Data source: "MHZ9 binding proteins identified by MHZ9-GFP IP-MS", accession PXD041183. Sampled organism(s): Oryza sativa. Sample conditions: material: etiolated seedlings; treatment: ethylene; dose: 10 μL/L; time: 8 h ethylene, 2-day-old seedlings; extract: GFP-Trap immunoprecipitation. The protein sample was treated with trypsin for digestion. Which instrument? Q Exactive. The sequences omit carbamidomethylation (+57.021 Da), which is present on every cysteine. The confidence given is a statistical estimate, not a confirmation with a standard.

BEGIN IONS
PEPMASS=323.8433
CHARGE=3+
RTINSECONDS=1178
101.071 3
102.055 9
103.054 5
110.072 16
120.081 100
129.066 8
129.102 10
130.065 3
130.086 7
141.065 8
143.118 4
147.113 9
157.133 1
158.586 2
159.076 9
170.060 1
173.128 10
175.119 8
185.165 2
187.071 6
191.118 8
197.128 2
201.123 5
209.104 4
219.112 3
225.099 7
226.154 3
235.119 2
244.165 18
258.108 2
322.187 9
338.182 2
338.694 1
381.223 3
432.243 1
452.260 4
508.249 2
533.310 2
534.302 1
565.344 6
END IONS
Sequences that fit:
1) FAGELAHPK (99%)
Chemical formula: C45H68N12O12
Intensity explained: 79%
Bond coverage: 6 of 8
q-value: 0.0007
Neutral mass: 968.508 Da
Order taken from the database: F1-A2, G3-E4
Assignments:
| m/z | ion |
|---|---|
| 101.071 | AG-CO internal |
| 102.055 | imm E |
| 110.072 | imm H |
| 120.081 | imm F |
| 129.066 | AG internal |
| 129.102 | y1-H2O |
| 130.086 | y1-NH3 |
| 147.113 | y1 |
| 159.076 | GE-CO internal |
| 187.071 | GE internal |
| 191.118 | y3^2 |
| 209.104 | AH internal |
| 219.112 | b2 |
| 226.154 | y2-H2O |
| 235.119 | HP internal |
| 244.165 | y2 |
| 258.108 | AGE internal |
| 322.187 | LAH internal |
| 338.694 | y6-H2O^2 |
| 381.223 | y3 |
| 452.260 | y4 |
| 565.344 | y5 |